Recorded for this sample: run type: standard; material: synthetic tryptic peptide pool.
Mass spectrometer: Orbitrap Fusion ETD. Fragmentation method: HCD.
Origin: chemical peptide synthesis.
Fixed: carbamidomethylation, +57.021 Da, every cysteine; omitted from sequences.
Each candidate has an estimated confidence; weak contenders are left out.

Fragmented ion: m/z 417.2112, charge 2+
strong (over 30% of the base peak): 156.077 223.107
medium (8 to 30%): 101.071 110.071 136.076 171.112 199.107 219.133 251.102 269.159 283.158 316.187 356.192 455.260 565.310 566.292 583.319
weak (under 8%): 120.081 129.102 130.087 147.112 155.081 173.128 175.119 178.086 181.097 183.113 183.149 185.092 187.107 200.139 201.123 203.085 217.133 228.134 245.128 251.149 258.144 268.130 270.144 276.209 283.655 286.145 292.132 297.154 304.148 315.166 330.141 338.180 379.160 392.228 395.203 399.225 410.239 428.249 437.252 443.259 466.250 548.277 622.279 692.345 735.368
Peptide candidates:
- SYQVSLH, probability 0.99
Elemental formula: C37H56N10O12
Theoretical neutral mass: 832.4079 Da
Share of listed intensity explained: 70%
Backbone bonds with an ion: 5 of 6
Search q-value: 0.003
Residues the ladder does not order: S1-Y2
Ions assigned: 101.071: imm. Q | 110.071: imm. H | 136.076: imm. Y | 156.077: y1 | 173.128: int SL-CO | 183.113: int SL-H2O | 187.107: int VS | 201.123: int SL | 223.107: a2 | 228.134: y4++ | 251.102: b2 | 251.149: y2-H2O | 269.159: y2 | 283.158: y5-H2O++ | 283.655: y5-H2O++ M+1 | 292.132: int YQ | 297.154: int QVS-H2O | 315.166: int QVS | 338.180: y3-H2O | 356.192: y3 | 379.160: b3 | 428.249: int QVSL | 437.252: y4-H2O | 455.260: y4 | 565.310: y5-H2O | 566.292: y5-NH3 | 583.319: y5